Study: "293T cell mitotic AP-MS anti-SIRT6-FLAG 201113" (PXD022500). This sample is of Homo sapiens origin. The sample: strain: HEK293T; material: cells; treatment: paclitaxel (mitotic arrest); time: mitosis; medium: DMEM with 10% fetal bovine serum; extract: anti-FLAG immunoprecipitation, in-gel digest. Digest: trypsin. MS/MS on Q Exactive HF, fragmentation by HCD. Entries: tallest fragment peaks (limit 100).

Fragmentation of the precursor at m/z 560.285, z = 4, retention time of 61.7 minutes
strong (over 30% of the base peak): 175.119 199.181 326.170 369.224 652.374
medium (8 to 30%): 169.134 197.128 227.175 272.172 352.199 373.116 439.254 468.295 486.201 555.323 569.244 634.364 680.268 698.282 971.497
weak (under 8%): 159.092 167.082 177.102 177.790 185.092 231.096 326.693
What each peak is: 167.082 int PS-H2O, 169.134 int PV-CO, 175.119 y1, 185.092 int PS, 197.128 int PV, 199.181 a2, 227.175 b2, 231.096 int TE, 272.172 y2, 326.170 int PVE, 326.693 y6++, 352.199 y3-NH3, 369.224 y3, 373.116 int PC(+57.02)D, 439.254 int LPVE, 468.295 y4, 486.201 int VEPC(+57.02), 555.323 y5, 634.364 y6-H2O, 652.374 y6, 698.282 int PVEPC(+57.02)D, 971.497 y9
Likeliest peptide: LLPVEPC(+57.02)DLTEGFDPSVPPR, probability 0.90
Modifications: carbamidomethylation on C7 | Monoisotopic mass: 2237.1038 Da | Explained intensity: 93% | Backbone bonds with an ion: 8 of 19 | Precursor neutral mass: 2237.111 Da | Stretches of unproven order: P3-E11, G12-D14